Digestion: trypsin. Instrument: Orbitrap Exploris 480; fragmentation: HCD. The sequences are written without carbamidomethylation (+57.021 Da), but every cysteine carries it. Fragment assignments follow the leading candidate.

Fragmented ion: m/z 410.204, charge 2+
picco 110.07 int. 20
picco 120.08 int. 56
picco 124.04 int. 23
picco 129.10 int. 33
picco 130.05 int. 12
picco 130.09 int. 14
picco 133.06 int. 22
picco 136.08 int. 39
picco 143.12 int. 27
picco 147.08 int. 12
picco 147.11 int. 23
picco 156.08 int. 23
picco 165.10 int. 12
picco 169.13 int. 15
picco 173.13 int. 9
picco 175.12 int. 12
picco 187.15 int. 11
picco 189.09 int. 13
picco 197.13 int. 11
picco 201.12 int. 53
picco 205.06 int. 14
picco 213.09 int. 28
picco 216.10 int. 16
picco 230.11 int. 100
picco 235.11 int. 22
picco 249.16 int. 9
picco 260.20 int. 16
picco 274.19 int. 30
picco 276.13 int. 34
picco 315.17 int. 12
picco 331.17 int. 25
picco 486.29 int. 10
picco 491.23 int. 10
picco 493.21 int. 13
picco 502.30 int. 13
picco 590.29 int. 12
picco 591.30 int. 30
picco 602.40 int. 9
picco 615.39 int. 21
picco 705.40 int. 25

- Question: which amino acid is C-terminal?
  Asparagine, written N.

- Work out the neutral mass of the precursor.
  (m/z − 1.00728) × 2 = 818.393 Da.

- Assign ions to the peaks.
  y1 at 133.06; y2 at 230.11; b2 at 276.13; b4 at 491.23; b5 at 590.29; y2-NH3 at 213.09; int. TNV at 315.17; imm(F) at 120.08

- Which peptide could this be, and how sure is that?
  FQTNVPN 95%

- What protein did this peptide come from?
  Dihydrolipoyl dehydrogenase (dldh, Q803L1), residues 341 to 347.

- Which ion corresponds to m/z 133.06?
  m/z 133.06: y1, the last residue (N), charge 1+.